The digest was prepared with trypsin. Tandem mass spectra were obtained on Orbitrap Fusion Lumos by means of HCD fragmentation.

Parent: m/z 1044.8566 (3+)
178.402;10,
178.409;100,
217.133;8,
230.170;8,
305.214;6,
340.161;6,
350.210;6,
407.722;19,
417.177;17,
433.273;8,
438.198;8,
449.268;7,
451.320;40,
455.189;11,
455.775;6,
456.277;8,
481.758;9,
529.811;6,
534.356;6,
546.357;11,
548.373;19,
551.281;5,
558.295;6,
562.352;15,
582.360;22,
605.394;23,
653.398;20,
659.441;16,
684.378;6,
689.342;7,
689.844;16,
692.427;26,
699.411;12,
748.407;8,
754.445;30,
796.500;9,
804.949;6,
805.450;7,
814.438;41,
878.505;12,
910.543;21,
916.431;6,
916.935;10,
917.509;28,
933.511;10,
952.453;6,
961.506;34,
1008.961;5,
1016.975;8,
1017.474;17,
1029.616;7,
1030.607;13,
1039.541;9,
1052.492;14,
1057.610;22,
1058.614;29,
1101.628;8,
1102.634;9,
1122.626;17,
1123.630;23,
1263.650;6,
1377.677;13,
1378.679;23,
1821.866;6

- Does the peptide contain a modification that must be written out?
  Yes - a TMTpro tag on the N-terminus and a TMTpro tag on K23.

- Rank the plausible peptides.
  [TMTpro]-GSIHDFPGFDPNQDAEALYTAMK[TMTpro]
How sure: 99%

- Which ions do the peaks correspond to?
  451.320  y1
582.360  y2
653.398  y3
754.445  y4
917.509  y5
1101.628  y7
449.268  b2
562.352  b3
699.411  b4
350.210  b4^2
814.438  b5
407.722  b5^2
961.506  b6
558.295  b8^2
1377.677  b10
689.342  b10^2
916.431  b14^2
534.356  a3
933.511  a6
340.161  internal PNQ
417.177  internal DFPG
455.189  internal DPNQ
305.214  intact tag
916.935  b14^2 isotope
1102.634  y7 isotope
Apparently also in the isolation window: [TMTpro]-QLLHNFPPDQLTSSGAPFWSGPK[TMTpro] (3+, m/z 1044.90): b2 546.357, y2 548.373, y3 605.394, b3 659.441, y4 692.427, b4 796.500, y5 878.505, b5 910.543, b6 1057.610, y7 1122.626